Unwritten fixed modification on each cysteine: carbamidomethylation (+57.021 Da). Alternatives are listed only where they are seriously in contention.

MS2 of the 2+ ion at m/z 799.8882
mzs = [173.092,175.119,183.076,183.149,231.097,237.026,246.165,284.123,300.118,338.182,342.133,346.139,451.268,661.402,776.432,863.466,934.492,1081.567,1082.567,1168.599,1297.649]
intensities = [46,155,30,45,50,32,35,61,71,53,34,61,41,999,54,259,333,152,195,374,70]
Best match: EATESFASDPILYR (confidence 0.99)
Share of listed intensity explained: 93%; Source protein: Pyruvate kinase PKM (Pkm, P52480); Residues: 93-106; Residues the ladder does not order: E1-T3, P10-I11
What each peak is: 175.119 -> y1; 338.182 -> y2; 451.268 -> y3; 661.402 -> y5; 776.432 -> y6; 863.466 -> y7; 934.492 -> y8; 1081.567 -> y9; 1168.599 -> y10; 1297.649 -> y11; 183.076 -> b2-H2O; 284.123 -> b3-H2O; 173.092 -> a2; 231.097 -> internal TE; 300.118 -> internal SDP; 1082.567 -> y9 M+1

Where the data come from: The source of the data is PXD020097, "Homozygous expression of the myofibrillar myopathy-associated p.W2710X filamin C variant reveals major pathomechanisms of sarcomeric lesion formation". The biological source of the sample is Mus musculus. The protease here was trypsin. Acquisition was done on Q Exactive.